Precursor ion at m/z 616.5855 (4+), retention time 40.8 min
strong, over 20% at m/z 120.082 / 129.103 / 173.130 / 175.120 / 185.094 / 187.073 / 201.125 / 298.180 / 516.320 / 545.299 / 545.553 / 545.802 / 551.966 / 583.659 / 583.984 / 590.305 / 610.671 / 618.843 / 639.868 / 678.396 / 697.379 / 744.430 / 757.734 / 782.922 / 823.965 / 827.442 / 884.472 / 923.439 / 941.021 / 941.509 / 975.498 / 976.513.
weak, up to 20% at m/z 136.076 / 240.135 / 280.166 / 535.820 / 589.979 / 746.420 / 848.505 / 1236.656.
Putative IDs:
1. EGVPSIINPYDAHALEEAIRLR	90%
Elemental formula: C109H175N31O34
Monoisotopic mass: 2462.2918 Da
Error: +8.6 ppm
Cleavages seen: 9 of 21
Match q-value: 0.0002
From protein: Electron transfer flavoprotein small subunit (DEACI_2541, A0A8S0WZA0)
Position in protein: 28-49
Taxon: Acididesulfobacillus acetoxydans
Ion assignments: 136.076 -> imm Y | 175.120 -> y1 | 187.073 -> b2 | 280.166 -> internal PSI-18 | 298.180 -> internal PSI | 535.820 -> y9^2 | 545.299 -> y19^4 | 545.553 -> y19^4 isotope | 545.802 -> y19^4 2nd isotope | 551.966 -> y14^3 | 589.979 -> y15^3 | 639.868 -> y11^2 | 678.396 -> b7-18 | 697.379 -> y12^2 | 827.442 -> y14^2 | 884.472 -> y15^2 | 941.021 -> y16^2

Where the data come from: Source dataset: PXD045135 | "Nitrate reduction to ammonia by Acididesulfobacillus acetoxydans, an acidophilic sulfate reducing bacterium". The biological material was derived from Acididesulfobacillus acetoxydans. Recorded for this sample: strain: DSM 29876; material: cells; medium: anoxic basal medium with glycerol and yeast extract; time: mid-exponential phase; treatment: sulfate as electron acceptor (20 mM sulfate). The peptides come from proteins digested with trypsin. These are HCD spectra acquired on Orbitrap Exploris 480.